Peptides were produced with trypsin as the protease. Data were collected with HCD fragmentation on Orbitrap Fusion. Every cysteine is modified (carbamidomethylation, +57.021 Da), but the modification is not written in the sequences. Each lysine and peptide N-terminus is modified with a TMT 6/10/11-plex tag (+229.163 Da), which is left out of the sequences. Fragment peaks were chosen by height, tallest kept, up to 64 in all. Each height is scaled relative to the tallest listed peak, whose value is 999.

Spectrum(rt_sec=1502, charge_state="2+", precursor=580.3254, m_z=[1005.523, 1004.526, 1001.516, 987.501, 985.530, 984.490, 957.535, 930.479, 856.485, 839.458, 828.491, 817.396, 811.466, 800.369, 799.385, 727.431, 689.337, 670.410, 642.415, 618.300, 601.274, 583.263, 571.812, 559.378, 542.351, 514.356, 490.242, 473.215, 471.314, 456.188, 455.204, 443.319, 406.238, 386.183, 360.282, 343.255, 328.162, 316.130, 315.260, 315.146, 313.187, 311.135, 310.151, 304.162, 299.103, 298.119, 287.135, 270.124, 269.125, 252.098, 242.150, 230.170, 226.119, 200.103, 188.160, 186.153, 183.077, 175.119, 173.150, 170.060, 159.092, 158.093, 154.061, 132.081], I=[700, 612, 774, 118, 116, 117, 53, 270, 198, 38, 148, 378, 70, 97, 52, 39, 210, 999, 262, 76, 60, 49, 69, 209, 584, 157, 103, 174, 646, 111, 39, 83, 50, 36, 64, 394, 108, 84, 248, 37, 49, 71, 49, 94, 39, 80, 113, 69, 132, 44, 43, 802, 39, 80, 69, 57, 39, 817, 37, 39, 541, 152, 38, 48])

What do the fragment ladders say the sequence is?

Converting the precursor at m/z 580.3254 (2+) to neutral mass gives 1158.636 Da.

y ladder, starting at 19.018 for water plus a proton, read from the C-terminus:
y1 175.119: +156.101 = R
y2 304.162: +129.043 = E
y3 490.242: +186.080 = W
y4 618.300: +128.058 = Q
y5 689.337: +71.037 = A
y6 817.396: +128.059 = Q
What is left from the last y ion to MH+: 342.25 = L/I with the terminal +229.16

b series, read from the N-terminus, starting from a proton (1.007):
b1 343.255: +342.248 = L/I with the terminal +229.16
b2 471.314: +128.059 = Q
b3 542.351: +71.037 = A
b4 670.410: +128.059 = Q
b5 856.485: +186.075 = W
b6 985.530: +129.045 = E
The gap from the last b ion to the whole peptide (MH+, less water) is 156.10, which corresponds to R

LQAQWER, calculated mass 1158.635 Da, is the peptide that was matched. The mass differences alone cannot distinguish L from I.

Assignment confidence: 0.99
Peak assignments: 175.119 is y1 +R, 304.162 is y2 +E, 490.242 is y3 +W, 618.300 is y4 +Q, 689.337 is y5 +A, 817.396 is y6 +Q, 343.255 is b1 +L, 471.314 is b2 +Q, 542.351 is b3 +A, 670.410 is b4 +Q, 856.485 is b5 +W, 985.530 is b6 +E, 158.093 is y1-NH3, 287.135 is y2-NH3, 473.215 is y3-NH3, 601.274 is y4-NH3, 799.385 is y6-H2O, 800.369 is y6-NH3, 839.458 is b5-NH3, 315.260 is a1, 443.319 is a2, 514.356 is a3, 642.415 is a4, 828.491 is a5, 957.535 is a6, 571.812 is precursor-NH3++, 200.103 is internal QA, 298.119 is internal WE-H2O, 315.146 is internal QW, 316.130 is internal WE, 328.162 is internal QAQ, 386.183 is internal AQW, 159.092 is imm. W, 230.170 is tag ion